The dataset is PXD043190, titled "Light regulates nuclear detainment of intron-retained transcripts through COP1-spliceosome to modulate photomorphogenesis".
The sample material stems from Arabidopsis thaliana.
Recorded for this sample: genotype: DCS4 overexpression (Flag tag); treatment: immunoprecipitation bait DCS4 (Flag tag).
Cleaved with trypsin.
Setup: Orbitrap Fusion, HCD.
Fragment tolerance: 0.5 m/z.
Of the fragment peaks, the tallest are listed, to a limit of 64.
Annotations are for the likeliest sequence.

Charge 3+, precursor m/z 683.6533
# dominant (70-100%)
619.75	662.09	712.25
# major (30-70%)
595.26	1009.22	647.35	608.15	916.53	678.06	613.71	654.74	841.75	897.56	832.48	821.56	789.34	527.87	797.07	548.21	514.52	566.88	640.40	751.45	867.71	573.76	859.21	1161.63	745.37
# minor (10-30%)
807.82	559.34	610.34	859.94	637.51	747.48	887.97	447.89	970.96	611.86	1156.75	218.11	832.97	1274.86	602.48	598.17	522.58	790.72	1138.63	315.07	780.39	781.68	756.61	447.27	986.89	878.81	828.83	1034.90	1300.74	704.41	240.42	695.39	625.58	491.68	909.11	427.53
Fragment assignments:
218.11 y2 +AK
514.52 y6
756.61 y10
447.27 y11²⁺ +H
751.45 y18²⁺
859.21 y21²⁺ +GTG
654.74 y24³⁺ +STG
548.21 b7
647.35 b15²⁺
704.41 b17²⁺ +GG
797.07 b20²⁺ +GAG
832.48 b21²⁺ +A
916.53 b23²⁺ +PA
315.07 b4-H2O
695.39 b17-H2O²⁺
678.06 precursor-H2O³⁺
Proposed peptides: {"SSTGGTGSHGNVGGHGGGAGAPAAK": "80%"}
Observed mass: 2047.938 Da